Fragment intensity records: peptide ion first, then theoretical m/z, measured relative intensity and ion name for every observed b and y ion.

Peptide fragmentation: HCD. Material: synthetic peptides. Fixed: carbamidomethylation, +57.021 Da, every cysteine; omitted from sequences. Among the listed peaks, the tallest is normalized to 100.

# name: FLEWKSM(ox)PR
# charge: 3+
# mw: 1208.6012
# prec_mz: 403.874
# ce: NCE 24
> 175.119	2 "y(1)"
> 253.623	1 "y(4)(2+)"
> 261.160	27 "b(2)"
> 272.172	13 "y(2)"
> 317.671	17 "y(5)(2+)"
> 390.202	2 "b(3)"
> 410.710	70 "y(6)(2+)"
> 419.207	7 "y(3)"
> 475.232	78 "y(7)(2+)"
> 506.239	66 "y(4)"
> 531.774	100 "y(8)(2+)"
> 576.282	1 "b(4)"
> 634.334	34 "y(5)"
> 820.413	9 "y(6)"
> 949.456	1 "y(7)"

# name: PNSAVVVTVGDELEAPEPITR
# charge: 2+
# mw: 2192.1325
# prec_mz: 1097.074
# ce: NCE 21
> 175.119	10 "y(1)"
> 212.103	8 "b(2)"
> 276.167	14 "y(2)"
> 299.135	13 "b(3)"
> 370.172	28 "b(4)"
> 469.241	66 "b(5)"
> 486.303	34 "y(4)"
> 568.309	72 "b(6)"
> 615.346	4 "y(5)"
> 667.377	76 "b(7)"
> 712.399	94 "y(6)"
> 768.425	29 "b(8)"
> 783.436	69 "y(7)"
> 867.493	36 "b(9)"
> 912.479	31 "y(8)"
> 912.491	31 "y(17)(2+)"
> 924.515	9 "b(10)"
> 1025.563	15 "y(9)"
> 1039.542	6 "b(11)"
> 1154.605	17 "y(10)"
> 1168.584	9 "b(12)"
> 1269.632	21 "y(11)"
> 1281.668	13 "b(13)"
> 1326.654	100 "y(12)"
> 1410.711	28 "b(14)"
> 1425.722	31 "y(13)"
> 1481.748	37 "b(15)"
> 1526.770	63 "y(14)"
> 1625.838	32 "y(15)"
> 1707.844	7 "b(17)"
> 1724.906	23 "y(16)"

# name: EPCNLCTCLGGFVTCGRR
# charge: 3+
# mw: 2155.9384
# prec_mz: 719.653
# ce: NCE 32
> 175.119	7 "y(1)"
> 325.164	4 "y(5)(2+)"
> 374.698	3 "y(6)(2+)"
> 476.743	2 "y(8)(2+)"
> 505.253	18 "y(9)(2+)"
> 561.795	7 "y(10)(2+)"
> 641.811	19 "y(11)(2+)"
> 649.320	1 "y(5)"
> 692.335	52 "y(12)(2+)"
> 772.350	100 "y(13)(2+)"
> 828.892	37 "y(14)(2+)"
> 885.913	28 "y(15)(2+)"
> 965.929	18 "y(16)(2+)"

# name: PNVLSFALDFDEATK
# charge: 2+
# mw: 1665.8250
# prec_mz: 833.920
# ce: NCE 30
> 147.113	7 "y(1)"
> 212.103	88 "b(2)"
> 248.160	7 "y(2)"
> 311.171	100 "b(3)"
> 319.198	9 "y(3)"
> 424.255	18 "b(4)"
> 448.240	13 "y(4)"
> 511.287	5 "b(5)"
> 563.267	9 "y(5)"
> 658.356	3 "b(6)"
> 710.336	18 "y(6)"
> 729.393	4 "b(7)"
> 825.362	21 "y(7)"
> 842.477	2 "b(8)"
> 938.447	23 "y(8)"
> 957.504	3 "b(9)"
> 1009.484	32 "y(9)"
> 1156.552	32 "y(10)"
> 1243.584	59 "y(11)"
> 1356.668	35 "y(12)"
> 1455.737	13 "y(13)"
> 1569.780	5 "y(14)"

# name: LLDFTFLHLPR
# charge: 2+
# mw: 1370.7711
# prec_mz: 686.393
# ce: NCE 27
> 175.119	5 "y(1)"
> 227.175	30 "b(2)"
> 272.172	57 "y(2)"
> 342.202	44 "b(3)"
> 385.256	37 "y(3)"
> 391.737	3 "y(6)(2+)"
> 442.261	10 "y(7)(2+)"
> 489.271	8 "b(4)"
> 515.795	53 "y(8)(2+)"
> 522.315	55 "y(4)"
> 573.309	86 "y(9)(2+)"
> 590.318	7 "b(5)"
> 629.851	52 "y(10)(2+)"
> 635.399	37 "y(5)"
> 737.387	11 "b(6)"
> 782.467	52 "y(6)"
> 850.471	6 "b(7)"
> 883.515	61 "y(7)"
> 987.530	25 "b(8)"
> 1030.583	33 "y(8)"
> 1100.614	29 "b(9)"
> 1145.610	100 "y(9)"
> 1258.694	5 "y(10)"

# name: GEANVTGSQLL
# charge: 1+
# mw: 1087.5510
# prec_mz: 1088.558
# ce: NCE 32
> 132.102	15 "y(1)"
> 187.071	50 "b(2)"
> 245.186	14 "y(2)"
> 258.108	40 "b(3)"
> 372.151	63 "b(4)"
> 373.245	10 "y(3)"
> 460.277	7 "y(4)"
> 471.220	100 "b(5)"
> 572.267	61 "b(6)"
> 618.346	29 "y(6)"
> 629.289	29 "b(7)"
> 716.321	34 "b(8)"
> 844.380	31 "b(9)"
> 957.464	15 "b(10)"

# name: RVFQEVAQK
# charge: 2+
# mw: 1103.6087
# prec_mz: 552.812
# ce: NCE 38
> 147.113	23 "y(1)"
> 256.177	4 "b(2)"
> 266.156	5 "b(4)(2+)"
> 275.171	6 "y(2)"
> 330.677	5 "b(5)(2+)"
> 346.208	10 "y(3)"
> 403.245	10 "b(3)"
> 445.277	3 "y(4)"
> 531.304	18 "b(4)"
> 660.346	100 "b(5)"
> 759.415	40 "b(6)"
> 830.452	45 "b(7)"
> 849.446	2 "y(7)"
> 958.510	16 "b(8)"

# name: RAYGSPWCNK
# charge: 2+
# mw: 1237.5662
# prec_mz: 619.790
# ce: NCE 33
> 147.113	21 "y(1)"
> 228.146	4 "b(2)"
> 261.156	35 "y(2)"
> 268.135	3 "b(5)(2+)"
> 316.661	6 "b(6)(2+)"
> 391.209	6 "b(3)"
> 409.701	5 "b(7)(2+)"
> 421.186	38 "y(3)"
> 448.230	10 "b(4)"
> 489.716	3 "b(8)(2+)"
> 535.262	100 "b(5)"
> 607.266	5 "y(4)"
> 632.315	8 "b(6)"
> 704.318	14 "y(5)"
> 818.394	74 "b(7)"
> 848.372	3 "y(7)"
> 978.425	24 "b(8)"
> 1011.435	1 "y(8)"
> 1082.472	2 "y(9)"
> 1092.468	17 "b(9)"